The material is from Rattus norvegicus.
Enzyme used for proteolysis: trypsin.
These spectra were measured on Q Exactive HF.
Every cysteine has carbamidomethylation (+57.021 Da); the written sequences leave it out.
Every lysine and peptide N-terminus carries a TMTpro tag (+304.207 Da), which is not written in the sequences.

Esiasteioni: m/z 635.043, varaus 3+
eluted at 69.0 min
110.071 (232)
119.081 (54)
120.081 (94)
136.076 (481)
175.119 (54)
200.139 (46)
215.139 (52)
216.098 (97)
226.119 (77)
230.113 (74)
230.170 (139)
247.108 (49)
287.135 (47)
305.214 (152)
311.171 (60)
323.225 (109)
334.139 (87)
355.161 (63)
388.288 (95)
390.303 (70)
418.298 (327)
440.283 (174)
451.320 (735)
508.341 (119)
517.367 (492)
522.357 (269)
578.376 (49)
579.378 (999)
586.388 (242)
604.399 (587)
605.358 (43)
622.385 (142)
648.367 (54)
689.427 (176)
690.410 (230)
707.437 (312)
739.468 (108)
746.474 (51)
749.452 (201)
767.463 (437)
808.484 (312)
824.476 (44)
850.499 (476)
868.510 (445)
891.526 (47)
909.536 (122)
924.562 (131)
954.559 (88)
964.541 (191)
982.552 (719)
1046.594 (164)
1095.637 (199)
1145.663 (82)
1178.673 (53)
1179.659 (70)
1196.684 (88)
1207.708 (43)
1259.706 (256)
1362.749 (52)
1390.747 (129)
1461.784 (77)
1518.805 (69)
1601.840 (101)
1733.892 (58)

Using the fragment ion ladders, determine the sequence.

The neutral mass calculated from the precursor m/z 635.043 and charge 3+ is 1902.107 Da.

Beginning at water plus a proton (19.018), read the y ions from the C-terminus:
y1 451.320: +432.302 = K(+304.21)
y2 522.357: +71.037 = A
y3 579.378: +57.021 = G
y4 707.437: +128.059 = Q
y5 808.484: +101.047 = T
The gap from the last y ion to the whole peptide (MH+) is 1094.63, which corresponds to an unread stretch

b ladder, read from the N-terminal end, beginning with a proton (1.007):
b1 418.298: +417.291 = L/I with the terminal +304.21
b2 517.367: +99.069 = V
b3 604.399: +87.032 = S
b4 767.463: +163.064 = Y
b5 868.510: +101.047 = T
b6 982.552: +114.042 = N
b7 1095.637: +113.085 = L/I
b8 1196.684: +101.047 = T

For the matched peptide, LVSYTNLTQGAK, the calculated mass is 1902.107 Da. The mass differences alone cannot distinguish L from I.

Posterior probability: 0.99
Interpreted peaks:
- y3, 579.378
- y1, 451.320
- b6, 982.552
- b3, 604.399
- b2, 517.367
- immonium Y, 136.076
- b5-H2O, 850.499
- b5, 868.510
- b4, 767.463
- b1, 418.298
- y4, 707.437
- y5, 808.484
- y2, 522.357
- b3-H2O, 586.388
- y4-NH3, 690.410
- b4-H2O, 749.452
- b7, 1095.637
- b6-H2O, 964.541
- y4-H2O, 689.427
- cleaved tag, 305.214
- a4, 739.468
- internal TN, 216.098
- a6, 954.559
- b8, 1196.684
- internal TQ, 230.113
- b8-NH3, 1179.659
- a1, 390.303
- b8-H2O, 1178.673
- internal LT, 215.139
- internal TQG, 287.135